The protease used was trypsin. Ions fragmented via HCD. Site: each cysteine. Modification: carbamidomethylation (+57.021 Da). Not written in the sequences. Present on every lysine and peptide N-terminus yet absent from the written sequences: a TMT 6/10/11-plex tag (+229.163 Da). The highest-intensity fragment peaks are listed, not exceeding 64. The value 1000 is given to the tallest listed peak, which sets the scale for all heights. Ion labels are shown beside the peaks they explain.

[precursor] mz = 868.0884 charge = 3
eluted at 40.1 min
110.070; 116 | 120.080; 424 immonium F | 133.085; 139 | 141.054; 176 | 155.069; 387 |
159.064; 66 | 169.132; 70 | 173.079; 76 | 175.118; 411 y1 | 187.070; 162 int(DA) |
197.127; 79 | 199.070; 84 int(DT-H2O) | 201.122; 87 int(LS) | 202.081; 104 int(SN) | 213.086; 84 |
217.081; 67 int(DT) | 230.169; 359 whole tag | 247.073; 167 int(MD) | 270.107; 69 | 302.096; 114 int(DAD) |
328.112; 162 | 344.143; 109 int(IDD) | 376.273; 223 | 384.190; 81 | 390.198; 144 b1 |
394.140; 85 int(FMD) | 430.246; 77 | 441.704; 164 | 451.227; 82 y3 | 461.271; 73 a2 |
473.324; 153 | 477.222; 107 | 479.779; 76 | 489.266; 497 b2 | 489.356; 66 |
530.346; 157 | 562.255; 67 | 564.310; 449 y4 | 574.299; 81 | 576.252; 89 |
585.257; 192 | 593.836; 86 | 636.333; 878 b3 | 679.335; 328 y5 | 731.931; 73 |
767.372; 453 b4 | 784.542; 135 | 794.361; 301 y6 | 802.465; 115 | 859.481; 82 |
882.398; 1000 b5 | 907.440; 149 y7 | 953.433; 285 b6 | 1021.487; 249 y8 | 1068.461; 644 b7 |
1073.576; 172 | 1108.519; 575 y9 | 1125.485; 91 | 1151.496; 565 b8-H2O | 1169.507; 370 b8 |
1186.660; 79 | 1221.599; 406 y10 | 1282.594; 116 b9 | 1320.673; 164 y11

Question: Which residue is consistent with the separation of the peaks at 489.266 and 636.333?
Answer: It works out to 147.067, which fits phenylalanine (F) (residue mass 147.068).

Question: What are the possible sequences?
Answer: CVFMDADTLVLSNIDDLFER, confident, 99%